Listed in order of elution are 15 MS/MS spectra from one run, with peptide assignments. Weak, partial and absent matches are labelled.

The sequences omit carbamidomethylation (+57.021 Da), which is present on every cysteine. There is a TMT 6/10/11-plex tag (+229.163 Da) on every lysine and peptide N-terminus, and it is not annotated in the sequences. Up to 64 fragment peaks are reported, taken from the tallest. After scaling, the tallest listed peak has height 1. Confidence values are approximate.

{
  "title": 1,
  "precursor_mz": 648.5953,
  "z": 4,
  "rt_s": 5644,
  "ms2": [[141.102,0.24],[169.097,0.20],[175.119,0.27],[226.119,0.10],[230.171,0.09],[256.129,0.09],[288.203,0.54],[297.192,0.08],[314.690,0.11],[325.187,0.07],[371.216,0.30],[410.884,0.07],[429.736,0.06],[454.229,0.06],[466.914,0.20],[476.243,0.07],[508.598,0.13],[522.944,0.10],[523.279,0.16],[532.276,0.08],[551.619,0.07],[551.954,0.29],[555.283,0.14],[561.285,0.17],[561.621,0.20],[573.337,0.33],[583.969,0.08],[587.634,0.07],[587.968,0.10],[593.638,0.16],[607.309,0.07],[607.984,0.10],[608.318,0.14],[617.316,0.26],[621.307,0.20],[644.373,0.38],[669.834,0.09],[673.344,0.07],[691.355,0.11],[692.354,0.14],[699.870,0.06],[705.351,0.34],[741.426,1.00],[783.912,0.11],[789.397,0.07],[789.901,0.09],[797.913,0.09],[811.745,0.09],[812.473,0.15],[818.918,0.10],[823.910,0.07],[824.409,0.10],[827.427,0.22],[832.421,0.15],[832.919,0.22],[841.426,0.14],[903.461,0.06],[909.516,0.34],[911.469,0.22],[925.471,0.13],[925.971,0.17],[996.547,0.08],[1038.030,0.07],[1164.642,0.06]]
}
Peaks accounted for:
141.102  int(PA-CO)
169.097  int(PA)
175.119  y1
226.119  int(PAG)
230.171  cleaved tag
256.129  int(PAS)
288.203  y2
314.690  b4^2
325.187  int(PAGV)
371.216  y7^2
454.229  int(PAGVE)
476.243  b11^3
508.598  b12^3
532.276  b13^3
561.285  b14^3
561.621  b14^3 isotope
573.337  y5
593.638  b15^3
617.316  b16^3
621.307  b9-NH3^2
644.373  y6
669.834  b10-NH3^2
673.344  b18^3
692.354  b19^3
705.351  b11-NH3^2
741.426  y7
789.397  b13-NH3^2
789.901  b13-NH3^2 isotope
797.913  b13^2
832.421  b14-H2O^2
832.919  b14-NH3^2
841.426  b14^2
909.516  y9
925.471  b16^2
925.971  b16^2 isotope
996.547  y10
1038.030  b19^2
1164.642  y12
Proposed sequence: GQGREESREPAPASPAPAGVEIR picked at isotope +1
Confidence in the match: 0.99
Other possibilities: n/a
Matched intensity: 71%

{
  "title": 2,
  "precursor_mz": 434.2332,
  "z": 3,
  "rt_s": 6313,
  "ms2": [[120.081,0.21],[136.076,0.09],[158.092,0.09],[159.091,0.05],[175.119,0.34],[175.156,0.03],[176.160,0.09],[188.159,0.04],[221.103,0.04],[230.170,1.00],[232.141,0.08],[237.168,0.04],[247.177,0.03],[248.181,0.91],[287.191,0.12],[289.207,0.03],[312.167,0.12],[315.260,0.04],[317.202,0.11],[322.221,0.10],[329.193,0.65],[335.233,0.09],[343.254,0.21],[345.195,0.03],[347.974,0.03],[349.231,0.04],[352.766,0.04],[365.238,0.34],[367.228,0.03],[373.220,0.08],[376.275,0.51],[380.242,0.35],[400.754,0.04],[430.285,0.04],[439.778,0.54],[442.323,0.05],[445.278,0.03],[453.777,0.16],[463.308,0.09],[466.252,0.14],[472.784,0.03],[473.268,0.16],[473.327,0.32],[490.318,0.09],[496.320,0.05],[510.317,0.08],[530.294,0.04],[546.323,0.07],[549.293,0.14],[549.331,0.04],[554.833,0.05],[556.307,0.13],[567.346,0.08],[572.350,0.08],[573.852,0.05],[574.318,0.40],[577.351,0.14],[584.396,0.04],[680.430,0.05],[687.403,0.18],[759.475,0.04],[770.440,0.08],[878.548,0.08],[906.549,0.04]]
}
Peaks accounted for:
158.092  y1-NH3
159.091  immonium W
175.119  y1
230.170  cleaved tag
232.141  y2
287.191  b1
312.167  y3-NH3
329.193  y3
445.278  a2
466.252  y4
473.268  b2
546.323  a3
556.307  b3-H2O
574.318  b3
687.403  b4
770.440  b5-CH4SO
Proposed sequence: GWTLM[+15.9949]HPGR picked at isotope +1
Confidence in the match: 0.99
Other possibilities: n/a
Matched intensity: 38%

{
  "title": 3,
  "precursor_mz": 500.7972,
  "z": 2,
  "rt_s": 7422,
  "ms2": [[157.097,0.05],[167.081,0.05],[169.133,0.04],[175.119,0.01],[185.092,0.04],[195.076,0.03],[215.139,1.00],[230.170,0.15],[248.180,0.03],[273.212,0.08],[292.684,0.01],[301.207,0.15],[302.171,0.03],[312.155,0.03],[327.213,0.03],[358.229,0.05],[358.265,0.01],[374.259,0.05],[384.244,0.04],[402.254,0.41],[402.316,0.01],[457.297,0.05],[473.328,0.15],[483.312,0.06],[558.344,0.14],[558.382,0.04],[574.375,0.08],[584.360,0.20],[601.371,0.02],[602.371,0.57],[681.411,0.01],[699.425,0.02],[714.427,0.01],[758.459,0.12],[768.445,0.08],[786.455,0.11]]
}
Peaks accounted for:
157.097  int(PS-CO)
167.081  int(PS-H2O)
185.092  int(PS)
215.139  y2
230.170  cleaved tag
273.212  a1
301.207  b1
302.171  y3
374.259  a2
384.244  b2-H2O
402.254  b2
473.328  a3
483.312  b3-H2O
574.375  a4
584.360  b4-H2O
602.371  b4
681.411  b5-H2O
699.425  b5
758.459  a6
768.445  b6-H2O
786.455  b6
Proposed sequence: ATVTPSPV
Confidence in the match: 0.98
Other possibilities: n/a
Matched intensity: 87%

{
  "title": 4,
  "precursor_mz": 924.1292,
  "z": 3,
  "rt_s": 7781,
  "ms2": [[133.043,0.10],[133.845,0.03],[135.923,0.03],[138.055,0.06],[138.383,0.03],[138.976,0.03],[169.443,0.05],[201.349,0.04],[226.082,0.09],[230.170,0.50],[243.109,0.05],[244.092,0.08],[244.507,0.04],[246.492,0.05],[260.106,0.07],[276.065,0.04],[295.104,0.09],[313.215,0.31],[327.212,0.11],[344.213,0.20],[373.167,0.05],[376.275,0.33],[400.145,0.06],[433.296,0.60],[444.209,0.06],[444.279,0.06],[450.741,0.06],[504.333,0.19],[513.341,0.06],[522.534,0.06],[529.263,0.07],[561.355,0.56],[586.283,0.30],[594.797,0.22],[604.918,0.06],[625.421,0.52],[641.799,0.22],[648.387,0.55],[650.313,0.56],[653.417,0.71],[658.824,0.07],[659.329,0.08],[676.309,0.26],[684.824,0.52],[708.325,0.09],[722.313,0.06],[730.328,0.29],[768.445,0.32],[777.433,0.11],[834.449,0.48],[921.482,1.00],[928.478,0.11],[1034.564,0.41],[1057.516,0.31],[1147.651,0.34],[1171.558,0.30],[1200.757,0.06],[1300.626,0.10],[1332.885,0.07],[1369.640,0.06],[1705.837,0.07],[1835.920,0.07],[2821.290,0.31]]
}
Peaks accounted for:
133.043  immonium C(cam)
230.170  cleaved tag
344.213  b1
376.275  y1
433.296  y2
504.333  y3
561.355  y4
648.387  y5
653.417  b4-CH4SO
768.445  b5-CH4SO
777.433  y6
834.449  y7
921.482  y8
928.478  b6-CH4SO
1034.564  y9
1057.516  b7-CH4SO
1147.651  y10
1171.558  b8-CH4SO
Proposed sequence: NM[+15.9949]LIDCENQCVIISGESGAGK picked at isotope +1
Confidence in the match: 0.98
Other possibilities: n/a
Matched intensity: 56%

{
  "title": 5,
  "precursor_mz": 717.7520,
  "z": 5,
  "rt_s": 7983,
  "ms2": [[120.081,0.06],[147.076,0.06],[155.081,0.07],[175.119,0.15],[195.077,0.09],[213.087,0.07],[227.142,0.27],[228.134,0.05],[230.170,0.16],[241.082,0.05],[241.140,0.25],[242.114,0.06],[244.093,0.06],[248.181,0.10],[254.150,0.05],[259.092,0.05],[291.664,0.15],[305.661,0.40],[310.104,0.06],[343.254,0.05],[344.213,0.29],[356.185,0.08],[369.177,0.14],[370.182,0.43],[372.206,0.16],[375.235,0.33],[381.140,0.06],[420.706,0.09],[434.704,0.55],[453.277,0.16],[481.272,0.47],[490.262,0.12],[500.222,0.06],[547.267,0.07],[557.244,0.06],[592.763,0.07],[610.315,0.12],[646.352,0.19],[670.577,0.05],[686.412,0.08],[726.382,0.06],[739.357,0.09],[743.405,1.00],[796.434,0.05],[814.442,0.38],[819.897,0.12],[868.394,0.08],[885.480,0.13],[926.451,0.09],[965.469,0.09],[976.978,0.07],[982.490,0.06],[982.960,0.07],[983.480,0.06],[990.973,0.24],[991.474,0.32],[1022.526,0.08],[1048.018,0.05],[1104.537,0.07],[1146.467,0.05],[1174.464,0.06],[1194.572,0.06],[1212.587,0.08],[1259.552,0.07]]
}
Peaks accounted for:
155.081  int(PG)
175.119  y1
228.134  int(QV)
230.170  cleaved tag
241.082  int(EE-H2O)
241.140  b2^2
244.093  int(GGE)
254.150  int(PGV)
259.092  int(EE)
305.661  b3^2
344.213  b1
369.177  int(PGVD)
370.182  b4^2
372.206  y7^2
375.235  y3
434.704  b5^2
453.277  a2
481.272  b2
490.262  y4
500.222  b6^2
557.244  b7^2
592.763  b8^2
610.315  b3
646.352  y6
726.382  y7-NH3
739.357  b4
743.405  y7
796.434  y8-H2O
814.442  y8
819.897  b12^2
868.394  b5
885.480  y9
926.451  b15^2
982.490  y10-H2O
983.480  y10-NH3
990.973  b16^2
991.474  b16^2 isotope
1104.537  b18^2
1212.587  y12-CH4SO
1259.552  y12-NH3
Proposed sequence: NHEEEMNALRGQVGGEINVEM[+15.9949]DAAPGVDLSR picked at isotope +2
Confidence in the match: 0.99
Other possibilities: n/a
Matched intensity: 79%

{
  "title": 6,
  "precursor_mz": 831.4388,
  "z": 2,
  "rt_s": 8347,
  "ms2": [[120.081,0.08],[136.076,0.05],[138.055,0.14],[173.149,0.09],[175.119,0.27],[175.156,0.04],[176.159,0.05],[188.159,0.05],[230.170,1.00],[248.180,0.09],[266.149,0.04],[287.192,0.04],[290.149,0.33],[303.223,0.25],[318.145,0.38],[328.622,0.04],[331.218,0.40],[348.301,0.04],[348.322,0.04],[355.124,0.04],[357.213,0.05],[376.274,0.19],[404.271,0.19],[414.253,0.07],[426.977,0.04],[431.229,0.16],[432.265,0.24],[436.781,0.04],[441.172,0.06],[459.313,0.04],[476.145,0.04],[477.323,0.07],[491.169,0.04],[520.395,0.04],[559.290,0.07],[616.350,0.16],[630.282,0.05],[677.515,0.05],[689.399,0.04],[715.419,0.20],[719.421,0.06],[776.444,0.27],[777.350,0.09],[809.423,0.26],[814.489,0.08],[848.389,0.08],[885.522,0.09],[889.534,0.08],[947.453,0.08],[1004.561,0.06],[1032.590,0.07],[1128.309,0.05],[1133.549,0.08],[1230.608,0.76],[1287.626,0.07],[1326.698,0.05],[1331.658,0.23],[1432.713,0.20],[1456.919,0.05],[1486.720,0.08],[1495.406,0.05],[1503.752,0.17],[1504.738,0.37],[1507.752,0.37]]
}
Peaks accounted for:
120.081  immonium F
175.119  y1
230.170  cleaved tag
303.223  a1
331.218  b1
355.124  int(AD[-18.0106]GE)
357.213  int(SVVA)
404.271  a2
414.253  b2-H2O
432.265  b2
441.172  y4-NH3
616.350  b4
630.282  y6
715.419  b5
777.350  y7
814.489  b6
848.389  y8
885.522  b7
947.453  y9
1032.590  b8
1133.549  y11
1230.608  y12
1331.658  y13
Proposed sequence: TTPSVVAFTAD[-18.0106]GER
Confidence in the match: 0.55
Other possibilities: TTPSVVAFTADGE[-18.0106]R, probability 0.30
The peaks do not settle the modification site.

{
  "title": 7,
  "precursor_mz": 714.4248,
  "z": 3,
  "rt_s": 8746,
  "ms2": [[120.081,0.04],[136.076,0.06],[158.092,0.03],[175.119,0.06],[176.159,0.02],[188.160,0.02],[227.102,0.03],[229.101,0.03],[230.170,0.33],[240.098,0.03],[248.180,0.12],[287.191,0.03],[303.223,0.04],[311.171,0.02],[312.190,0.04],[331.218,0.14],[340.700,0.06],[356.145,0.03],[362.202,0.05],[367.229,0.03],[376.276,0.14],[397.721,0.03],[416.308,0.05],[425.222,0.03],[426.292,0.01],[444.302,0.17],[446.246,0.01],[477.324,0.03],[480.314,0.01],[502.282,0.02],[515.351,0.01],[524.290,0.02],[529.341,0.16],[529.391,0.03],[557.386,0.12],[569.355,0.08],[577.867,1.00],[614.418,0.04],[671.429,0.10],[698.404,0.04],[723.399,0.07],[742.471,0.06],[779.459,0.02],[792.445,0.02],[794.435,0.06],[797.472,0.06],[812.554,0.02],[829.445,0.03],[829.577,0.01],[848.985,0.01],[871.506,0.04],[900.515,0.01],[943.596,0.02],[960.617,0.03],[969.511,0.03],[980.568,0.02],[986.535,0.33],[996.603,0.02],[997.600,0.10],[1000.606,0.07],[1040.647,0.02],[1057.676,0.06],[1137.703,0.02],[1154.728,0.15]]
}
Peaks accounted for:
229.101  int(PM)
230.170  cleaved tag
303.223  a1
331.218  b1
376.276  y1
416.308  a2
425.222  int(PPMV)
426.292  b2-H2O
444.302  b2
515.351  y2-NH3
524.290  int(PPMVV)
529.341  y7^2
529.391  a3
557.386  b3
569.355  y8-NH3^2
577.867  y8^2
614.418  y3-NH3
671.429  b4
742.471  b5
792.445  y12^2
812.554  y5-NH3
829.577  y5
848.985  y13^2
871.506  b6
943.596  y6-NH3
960.617  y6
969.511  b7-NH3
986.535  b7
1040.647  y7-NH3
1057.676  y7
1137.703  y8-NH3
1154.728  y8
Proposed sequence: TLINAEDPPMVVVRK picked at isotope +1
Confidence in the match: 0.99
Other possibilities: n/a
Matched intensity: 72%

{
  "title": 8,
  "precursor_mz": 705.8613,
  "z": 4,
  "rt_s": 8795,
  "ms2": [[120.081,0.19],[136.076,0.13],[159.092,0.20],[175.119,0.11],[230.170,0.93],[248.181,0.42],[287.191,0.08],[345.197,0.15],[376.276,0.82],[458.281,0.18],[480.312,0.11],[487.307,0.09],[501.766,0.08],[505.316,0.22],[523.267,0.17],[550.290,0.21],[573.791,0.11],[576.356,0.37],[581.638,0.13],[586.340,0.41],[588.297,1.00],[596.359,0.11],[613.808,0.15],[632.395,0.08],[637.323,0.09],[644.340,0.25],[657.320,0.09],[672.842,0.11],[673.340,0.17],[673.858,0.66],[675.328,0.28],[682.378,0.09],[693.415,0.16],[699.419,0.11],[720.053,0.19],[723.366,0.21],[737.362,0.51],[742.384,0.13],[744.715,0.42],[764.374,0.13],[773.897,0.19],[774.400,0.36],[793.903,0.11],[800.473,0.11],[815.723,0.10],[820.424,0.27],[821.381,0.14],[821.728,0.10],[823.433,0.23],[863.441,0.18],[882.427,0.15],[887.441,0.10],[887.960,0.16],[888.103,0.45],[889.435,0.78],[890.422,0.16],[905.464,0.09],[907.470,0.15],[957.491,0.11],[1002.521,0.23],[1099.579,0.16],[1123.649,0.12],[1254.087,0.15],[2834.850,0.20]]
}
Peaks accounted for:
159.092  immonium W
230.170  cleaved tag
287.191  b1
376.276  y1
487.307  y2-H2O
505.316  y2
523.267  b7^2
576.356  y3
581.638  b13^3
588.297  b3
637.323  b9^2
644.340  y14^3
657.320  b4-H2O
672.842  b10^2
673.340  b10^2 isotope
673.858  y9^2
675.328  b4
737.362  b11^2
744.715  y17^3
773.897  y11^2
774.400  b5
793.903  b12^2
820.424  y5
823.433  y12^2
863.441  b13-NH3^2
887.960  y13^2
957.491  y14-NH3^2
Proposed sequence: GWDSVDREVAEIRQEDEAEK picked at isotope +1
Confidence in the match: 0.99
Other possibilities: n/a
Matched intensity: 55%

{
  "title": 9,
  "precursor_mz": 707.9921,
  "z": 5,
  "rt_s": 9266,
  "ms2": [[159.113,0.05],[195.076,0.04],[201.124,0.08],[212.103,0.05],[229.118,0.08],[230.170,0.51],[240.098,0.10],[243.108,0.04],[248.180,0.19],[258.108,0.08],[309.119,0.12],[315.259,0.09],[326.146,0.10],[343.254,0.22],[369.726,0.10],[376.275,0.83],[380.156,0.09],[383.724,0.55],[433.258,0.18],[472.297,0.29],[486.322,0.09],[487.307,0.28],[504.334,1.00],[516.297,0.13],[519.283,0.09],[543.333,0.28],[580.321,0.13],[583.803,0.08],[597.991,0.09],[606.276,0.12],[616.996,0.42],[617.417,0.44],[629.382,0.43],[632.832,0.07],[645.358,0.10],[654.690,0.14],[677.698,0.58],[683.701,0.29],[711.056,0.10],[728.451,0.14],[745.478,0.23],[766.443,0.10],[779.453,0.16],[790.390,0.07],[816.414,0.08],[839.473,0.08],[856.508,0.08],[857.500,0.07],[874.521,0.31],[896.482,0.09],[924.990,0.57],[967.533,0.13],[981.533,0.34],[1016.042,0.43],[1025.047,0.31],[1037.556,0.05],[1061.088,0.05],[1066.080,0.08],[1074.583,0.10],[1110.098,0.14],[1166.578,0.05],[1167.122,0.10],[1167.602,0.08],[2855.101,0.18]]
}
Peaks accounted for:
201.124  int(IS)
229.118  int(VE)
230.170  cleaved tag
240.098  int(EQ-H2O)
243.108  int(NQ)
258.108  int(EQ)
376.275  y1
383.724  b5^2
433.258  b6^2
486.322  y2-H2O
487.307  y2-NH3
504.334  y2
516.297  b3
519.283  b8^2
583.803  b9^2
597.991  b14^3
616.996  b15^3
617.417  y3
629.382  b4
654.690  b16^3
683.701  b17^3
728.451  y4-NH3
745.478  y4
766.443  b5
856.508  y5-H2O
857.500  y5-NH3
874.521  y5
896.482  b14^2
924.990  b15^2
981.533  b16^2
1016.042  b17-H2O^2
1025.047  b17^2
1037.556  b8
1074.583  b18^2
1110.098  b19^2
1167.122  b20^2
Proposed sequence: QGTLHVGDEIREINGISVANQTVEQLQK picked at isotope +1
Confidence in the match: 0.98
Other possibilities: n/a
Matched intensity: 71%

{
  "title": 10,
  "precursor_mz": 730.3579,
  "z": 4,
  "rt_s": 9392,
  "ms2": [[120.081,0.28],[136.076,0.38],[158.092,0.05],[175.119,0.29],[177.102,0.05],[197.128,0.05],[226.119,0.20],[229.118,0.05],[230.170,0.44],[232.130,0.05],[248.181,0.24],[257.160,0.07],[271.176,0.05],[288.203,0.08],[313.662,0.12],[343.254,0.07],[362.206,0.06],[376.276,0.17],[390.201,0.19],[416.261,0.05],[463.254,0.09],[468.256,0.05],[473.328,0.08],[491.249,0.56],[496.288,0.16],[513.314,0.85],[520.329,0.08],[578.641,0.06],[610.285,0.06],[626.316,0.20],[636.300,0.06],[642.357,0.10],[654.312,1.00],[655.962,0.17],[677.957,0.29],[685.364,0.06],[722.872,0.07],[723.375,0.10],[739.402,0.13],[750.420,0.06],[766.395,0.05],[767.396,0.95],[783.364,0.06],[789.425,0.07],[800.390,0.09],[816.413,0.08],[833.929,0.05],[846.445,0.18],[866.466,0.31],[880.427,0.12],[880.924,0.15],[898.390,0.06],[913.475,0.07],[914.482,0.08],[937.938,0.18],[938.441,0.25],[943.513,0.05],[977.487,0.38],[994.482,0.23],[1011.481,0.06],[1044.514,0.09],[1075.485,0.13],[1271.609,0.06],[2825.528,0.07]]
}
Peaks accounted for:
120.081  immonium F
136.076  immonium Y
158.092  y1-NH3
175.119  y1
226.119  int(PQ)
229.118  int(LD)
230.170  cleaved tag
257.160  y4^2
271.176  y2-NH3
288.203  y2
362.206  a1
390.201  b1
416.261  y3
463.254  a2
491.249  b2
496.288  y4-NH3
513.314  y4
626.316  a3
636.300  b3-H2O
642.357  y5
654.312  b3
739.402  a4
767.396  b4
789.425  y6
846.445  y7
866.466  b5
977.487  y8
1075.485  y9-NH3
Proposed sequence: CTYLVLDEADRM[+15.9949]LDMGFEPQIR picked at isotope +1
Confidence in the match: 0.99
Other possibilities: n/a
Matched intensity: 67%

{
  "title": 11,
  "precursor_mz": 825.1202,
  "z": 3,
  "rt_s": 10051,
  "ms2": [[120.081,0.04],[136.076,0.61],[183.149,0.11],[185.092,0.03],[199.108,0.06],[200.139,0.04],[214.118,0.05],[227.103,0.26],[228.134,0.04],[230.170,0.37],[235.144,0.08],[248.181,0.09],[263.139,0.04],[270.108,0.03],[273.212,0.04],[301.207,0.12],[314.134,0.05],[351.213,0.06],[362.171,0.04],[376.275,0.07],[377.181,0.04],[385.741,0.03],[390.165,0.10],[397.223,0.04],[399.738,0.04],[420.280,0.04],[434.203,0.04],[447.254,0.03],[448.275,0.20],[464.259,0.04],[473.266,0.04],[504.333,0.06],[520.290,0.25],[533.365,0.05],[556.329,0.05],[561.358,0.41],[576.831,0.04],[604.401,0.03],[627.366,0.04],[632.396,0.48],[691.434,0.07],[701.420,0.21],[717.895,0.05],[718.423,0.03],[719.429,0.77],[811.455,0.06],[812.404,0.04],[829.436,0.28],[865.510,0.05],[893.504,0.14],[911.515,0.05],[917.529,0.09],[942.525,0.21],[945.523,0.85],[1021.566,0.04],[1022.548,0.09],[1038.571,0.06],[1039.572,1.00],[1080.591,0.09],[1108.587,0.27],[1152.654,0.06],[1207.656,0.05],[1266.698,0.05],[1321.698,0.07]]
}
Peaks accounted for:
120.081  immonium F
136.076  immonium Y
185.092  int(SP)
199.108  int(PE-CO)
200.139  int(NL-CO)
214.118  int(VN)
227.103  int(PE)
228.134  int(NL)
230.170  cleaved tag
235.144  int(YV-CO)
263.139  int(YV)
273.212  a1
301.207  b1
314.134  int(SPE)
377.181  int(YVN)
390.165  int(PEY)
420.280  a2
448.275  b2
520.290  y8^2
533.365  a3
561.358  b3
576.831  y9^2
604.401  a4
632.396  b4
691.434  a5
701.420  b5-H2O
719.429  b5
812.404  y6-NH3
829.436  y6
917.529  a7
942.525  y7
945.523  b7
1022.548  y8-NH3
1039.572  y8
1080.591  a8
1108.587  b8
1152.654  y9
1207.656  b9
1266.698  y10
1321.698  b10
Proposed sequence: AFLASPEYVNLPINGNGKQ[-17.0265]
Confidence in the match: 0.40
Other possibilities: AFLASPEYVNLPINGN[-17.0265]GKQ, probability 0.10; AFLASPEYVNLPIN[-17.0265]GNGKQ, probability 0.10
The peaks do not settle the modification site.

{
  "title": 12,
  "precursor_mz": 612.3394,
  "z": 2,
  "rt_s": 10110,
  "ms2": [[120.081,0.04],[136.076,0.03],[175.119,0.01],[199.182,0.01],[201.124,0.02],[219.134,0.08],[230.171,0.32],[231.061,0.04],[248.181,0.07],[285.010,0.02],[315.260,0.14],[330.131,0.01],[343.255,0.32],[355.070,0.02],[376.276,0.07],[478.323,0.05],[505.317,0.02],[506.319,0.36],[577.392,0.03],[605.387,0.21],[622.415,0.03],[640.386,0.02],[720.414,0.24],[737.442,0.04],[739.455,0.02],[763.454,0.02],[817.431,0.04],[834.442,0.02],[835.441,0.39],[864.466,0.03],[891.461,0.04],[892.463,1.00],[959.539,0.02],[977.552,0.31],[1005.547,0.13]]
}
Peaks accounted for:
136.076  immonium Y
201.124  y2-H2O
219.134  y2
230.171  cleaved tag
231.061  int(DD)
315.260  a1
330.131  int(VDD)
343.255  b1
478.323  a2
506.319  b2
577.392  a3
605.387  b3
720.414  b4
817.431  b5-H2O
835.441  b5
864.466  a6
892.463  b6
977.552  a7
1005.547  b7
Proposed sequence: IYVDDGLIS
Confidence in the match: 0.99
Other possibilities: n/a
Matched intensity: 89%

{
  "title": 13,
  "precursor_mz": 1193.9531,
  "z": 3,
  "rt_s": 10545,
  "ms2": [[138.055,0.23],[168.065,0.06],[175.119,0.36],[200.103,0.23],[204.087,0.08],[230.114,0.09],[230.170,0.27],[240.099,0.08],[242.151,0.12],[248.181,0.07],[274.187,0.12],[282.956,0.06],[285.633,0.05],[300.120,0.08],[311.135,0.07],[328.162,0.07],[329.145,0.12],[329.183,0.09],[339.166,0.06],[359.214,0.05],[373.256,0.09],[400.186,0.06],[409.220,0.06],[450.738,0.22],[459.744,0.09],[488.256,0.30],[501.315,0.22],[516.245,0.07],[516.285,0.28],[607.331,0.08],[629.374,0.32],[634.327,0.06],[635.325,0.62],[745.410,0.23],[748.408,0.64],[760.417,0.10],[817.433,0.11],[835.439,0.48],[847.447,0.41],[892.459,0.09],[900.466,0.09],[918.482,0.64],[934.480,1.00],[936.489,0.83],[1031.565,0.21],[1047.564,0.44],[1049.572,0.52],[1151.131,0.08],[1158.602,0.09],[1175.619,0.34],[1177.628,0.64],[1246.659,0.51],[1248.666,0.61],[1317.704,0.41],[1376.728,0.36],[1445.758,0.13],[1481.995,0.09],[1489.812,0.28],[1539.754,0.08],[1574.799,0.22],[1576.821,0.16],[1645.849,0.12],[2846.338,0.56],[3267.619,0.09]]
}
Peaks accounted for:
175.119  y1
200.103  int(QA)
230.114  int(QT)
230.170  cleaved tag
242.151  int(LQ)
274.187  y2
311.135  int(QAE-H2O)
328.162  int(QAQ)
329.145  int(QAE)
329.183  int(QLS)
359.214  b1
373.256  y3
400.186  int(AEQA)
488.256  b2
501.315  y4
607.331  a3
629.374  y5
635.325  b3
748.408  b4
760.417  y6
817.433  b5-H2O
835.439  b5
847.447  y7
918.482  b6-H2O
934.480  y8
936.489  b6
1031.565  b7-H2O
1047.564  y9
1049.572  b7
1158.602  y10-NH3
1175.619  y10
1177.628  b8
1246.659  y11
1248.666  b9
1317.704  y12
1376.728  b10
1445.758  y13
1489.812  b11
1574.799  y14
1645.849  y15
Proposed sequence: EEFISTLQAQLSQTQAEQAAQLSSMQQVVR picked at isotope +1
Confidence in the match: 0.98
Other possibilities: n/a
Matched intensity: 80%

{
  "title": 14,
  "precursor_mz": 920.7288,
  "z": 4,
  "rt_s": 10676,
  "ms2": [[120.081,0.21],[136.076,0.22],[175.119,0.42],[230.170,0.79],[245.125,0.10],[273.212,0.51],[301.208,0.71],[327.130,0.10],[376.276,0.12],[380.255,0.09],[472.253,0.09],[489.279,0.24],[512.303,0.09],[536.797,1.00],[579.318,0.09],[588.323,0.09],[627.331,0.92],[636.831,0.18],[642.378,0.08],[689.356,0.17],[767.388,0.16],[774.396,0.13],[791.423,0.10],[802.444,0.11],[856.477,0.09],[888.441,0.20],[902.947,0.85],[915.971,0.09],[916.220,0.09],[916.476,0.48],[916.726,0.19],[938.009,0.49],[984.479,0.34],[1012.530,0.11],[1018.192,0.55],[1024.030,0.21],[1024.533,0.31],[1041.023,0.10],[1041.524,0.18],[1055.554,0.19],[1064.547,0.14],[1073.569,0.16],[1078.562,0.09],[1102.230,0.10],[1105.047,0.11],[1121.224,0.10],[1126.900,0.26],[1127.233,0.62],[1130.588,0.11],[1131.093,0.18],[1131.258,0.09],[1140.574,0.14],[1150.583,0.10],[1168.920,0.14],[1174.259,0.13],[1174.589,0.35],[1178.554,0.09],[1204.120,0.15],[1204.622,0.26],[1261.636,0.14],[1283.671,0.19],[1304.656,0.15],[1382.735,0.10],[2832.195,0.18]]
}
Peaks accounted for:
120.081  immonium F
136.076  immonium Y
175.119  y1
230.170  cleaved tag
245.125  y2-NH3
273.212  a1
301.208  b1
327.130  int(PND)
472.253  y4-NH3
489.279  y4
512.303  b3
536.797  y9^2
579.318  b8^2
627.331  b4
636.831  b9^2
689.356  y6
767.388  b11^2
774.396  b5
791.423  y14-NH3^2
802.444  y7
856.477  y15^2
888.441  b6
902.947  b14^2
915.971  precursor-H2O^4
916.220  precursor-NH3^4
916.476  precursor-NH3^4 isotope
916.726  precursor-NH3^4 2nd isotope
938.009  y16^2
984.479  b15^2
1018.192  y26^3
1024.030  y18^2
1024.533  y18^2 isotope
1041.023  b16^2
1041.524  b16^2 isotope
1055.554  y9-NH3
1073.569  y19^2
1102.230  b27^3
1105.047  b17^2
1126.900  y29^3
1127.233  y29^3 isotope
1130.588  y20^2
1131.093  y20^2 isotope
1140.574  b18^2
1168.920  b29^3
1204.120  y21^2
1204.622  y21^2 isotope
1261.636  y22^2
1283.671  y11-NH3
1382.735  y12-NH3
Proposed sequence: APNDFNLRDFNVGDYIQAVLDRNLAENISR picked at isotope +1
Confidence in the match: 0.99
Other possibilities: n/a
Matched intensity: 88%

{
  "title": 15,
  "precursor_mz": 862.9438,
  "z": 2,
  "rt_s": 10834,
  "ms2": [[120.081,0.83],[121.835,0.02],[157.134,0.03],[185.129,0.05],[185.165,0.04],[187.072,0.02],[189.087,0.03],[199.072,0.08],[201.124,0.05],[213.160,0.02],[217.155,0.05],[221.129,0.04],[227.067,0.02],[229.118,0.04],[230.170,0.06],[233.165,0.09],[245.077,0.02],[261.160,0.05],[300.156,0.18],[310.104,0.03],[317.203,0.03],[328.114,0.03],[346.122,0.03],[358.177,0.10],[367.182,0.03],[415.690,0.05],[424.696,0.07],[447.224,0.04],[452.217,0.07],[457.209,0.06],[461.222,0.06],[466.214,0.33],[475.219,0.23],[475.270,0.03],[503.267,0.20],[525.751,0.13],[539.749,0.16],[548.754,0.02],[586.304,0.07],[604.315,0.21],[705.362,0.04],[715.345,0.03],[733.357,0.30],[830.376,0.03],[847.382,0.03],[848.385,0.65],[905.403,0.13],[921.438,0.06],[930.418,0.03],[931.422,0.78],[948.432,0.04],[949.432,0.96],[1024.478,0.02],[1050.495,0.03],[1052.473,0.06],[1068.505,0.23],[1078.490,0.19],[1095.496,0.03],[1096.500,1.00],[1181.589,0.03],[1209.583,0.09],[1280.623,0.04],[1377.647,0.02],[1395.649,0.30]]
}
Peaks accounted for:
120.081  immonium F
157.134  int(IA-CO)
185.129  int(IA)
185.165  int(LV-CO)
187.072  int(GE)
201.124  int(DL-CO)
213.160  int(LV)
217.155  y2
227.067  int(ED-H2O)
229.118  int(DL)
230.170  cleaved tag
233.165  int(FI-CO)
245.077  int(ED)
261.160  int(FI)
300.156  int(IAD)
317.203  b1
328.114  int(TED-H2O)
346.122  int(TED)
447.224  int(FIAD)
475.270  a3
503.267  b3
586.304  b4-H2O
604.315  b4
705.362  a5
715.345  b5-H2O
733.357  b5
830.376  b6-H2O
848.385  b6
921.438  a7
931.422  b7-H2O
949.432  b7
1068.505  a8
1078.490  b8-H2O
1096.500  b8
1181.589  a9
1209.583  b9
1280.623  b10
1377.647  b11-H2O
1395.649  b11
Proposed sequence: SGETEDTFIADLVV
Confidence in the match: 0.99
Other possibilities: n/a
Matched intensity: 79%

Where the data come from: Sample from Homo sapiens. Cleavage enzyme: trypsin. Data were collected with HCD fragmentation on Q Exactive.